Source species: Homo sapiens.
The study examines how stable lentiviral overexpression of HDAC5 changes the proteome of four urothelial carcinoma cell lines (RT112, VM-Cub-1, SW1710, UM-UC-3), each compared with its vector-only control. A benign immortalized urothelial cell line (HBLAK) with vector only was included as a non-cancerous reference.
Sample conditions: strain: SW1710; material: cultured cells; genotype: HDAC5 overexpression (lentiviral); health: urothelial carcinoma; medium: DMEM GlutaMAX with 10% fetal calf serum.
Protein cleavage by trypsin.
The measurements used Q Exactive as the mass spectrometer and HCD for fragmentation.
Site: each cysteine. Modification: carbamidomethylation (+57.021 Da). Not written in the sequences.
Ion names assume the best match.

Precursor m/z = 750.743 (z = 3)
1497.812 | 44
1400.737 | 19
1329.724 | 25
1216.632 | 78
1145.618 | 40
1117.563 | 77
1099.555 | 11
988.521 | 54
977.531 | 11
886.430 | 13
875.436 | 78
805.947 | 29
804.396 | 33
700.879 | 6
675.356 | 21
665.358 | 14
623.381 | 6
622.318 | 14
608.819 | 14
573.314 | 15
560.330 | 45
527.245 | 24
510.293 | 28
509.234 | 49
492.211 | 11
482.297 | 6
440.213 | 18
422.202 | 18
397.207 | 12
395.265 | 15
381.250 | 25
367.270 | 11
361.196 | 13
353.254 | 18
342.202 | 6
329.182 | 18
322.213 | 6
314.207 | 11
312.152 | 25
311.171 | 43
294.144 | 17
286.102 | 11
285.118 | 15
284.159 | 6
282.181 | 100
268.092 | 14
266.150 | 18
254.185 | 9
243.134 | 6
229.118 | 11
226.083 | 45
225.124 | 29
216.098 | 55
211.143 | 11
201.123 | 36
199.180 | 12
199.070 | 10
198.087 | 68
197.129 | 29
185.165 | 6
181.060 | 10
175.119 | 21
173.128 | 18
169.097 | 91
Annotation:
y1+ +R	175.12
y2+ +W	361.20
y4+ +AK	560.33
y5+ +D	675.36
y6+ +E	804.40
y7+ +A	875.44
y8+ +L	988.52
y9+ +E	1117.56
y10+ +V	1216.63
y10++	608.82
y11+ +I	1329.72
y11++	665.36
y12++ +A	700.88
y13+ +P	1497.81
y14++ +L	805.95
b2+ +(pyro)-QL	225.12
b3+ +S	312.15
b4+ +Q	440.21
b5+ +S	527.25
y9-H2O+	1099.56
b3-H2O+	294.14
b4-H2O+	422.20
b5-H2O+	509.23
b6-H2O+	622.32
a2+	197.13
a3+	284.16
internal-PA	169.10
internal-LS-CO	173.13
internal-SQ-H2O	198.09
internal-LS	201.12
internal-LP	211.14
internal-SQ	216.10
internal-VE	229.12
internal-EL	243.13
internal-LPA	282.18
internal-LSQ-H2O	311.17
internal-SLL	314.21
internal-LSQ	329.18
internal-IVE	342.20
internal-PAIV	381.25
internal-LLPA	395.27
internal-PAIVE	510.29
Interpretation: (pyro)-QLSQSLLPAIVELAEDAKWR
P(correct): 0.99
Modifications: cyclisation to pyroglutamate on the N-terminus; Chemical formula: C102H164N26O31; Calculated monoisotopic mass: 2249.2056 Da; Share of listed intensity explained: 81%; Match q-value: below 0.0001; Order taken from the database: Q1-L2, A17-K18